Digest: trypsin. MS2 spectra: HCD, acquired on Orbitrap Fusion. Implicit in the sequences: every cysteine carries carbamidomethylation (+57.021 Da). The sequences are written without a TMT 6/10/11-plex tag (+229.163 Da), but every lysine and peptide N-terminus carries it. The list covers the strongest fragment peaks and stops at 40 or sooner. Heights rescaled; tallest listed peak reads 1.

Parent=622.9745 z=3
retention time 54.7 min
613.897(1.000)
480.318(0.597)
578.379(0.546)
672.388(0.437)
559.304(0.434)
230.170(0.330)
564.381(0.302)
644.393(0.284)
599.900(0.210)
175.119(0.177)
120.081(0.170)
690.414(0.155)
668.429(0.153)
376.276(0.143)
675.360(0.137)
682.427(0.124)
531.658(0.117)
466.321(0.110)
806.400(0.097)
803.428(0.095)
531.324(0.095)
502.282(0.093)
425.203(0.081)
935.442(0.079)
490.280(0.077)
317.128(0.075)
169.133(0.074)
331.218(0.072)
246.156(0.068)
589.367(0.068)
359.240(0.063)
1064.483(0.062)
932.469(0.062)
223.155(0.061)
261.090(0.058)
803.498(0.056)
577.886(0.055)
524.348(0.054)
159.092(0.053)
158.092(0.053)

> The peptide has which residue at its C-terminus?
Arginine, written R.

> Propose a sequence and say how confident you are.
- GTGGGLMEEMNAMLAR: 99%

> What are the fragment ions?
158.092 = y1-NH3; 175.119 = y1; 230.170 = whole tag; 246.156 = y2; 317.128 = int(MNA); 359.240 = y3; 490.280 = y4; 502.282 = b4; 559.304 = b5; 644.393 = a6; 672.388 = b6; 675.360 = y6; 803.428 = b7; 806.400 = y7; 932.469 = b8; 935.442 = y8; 1064.483 = y9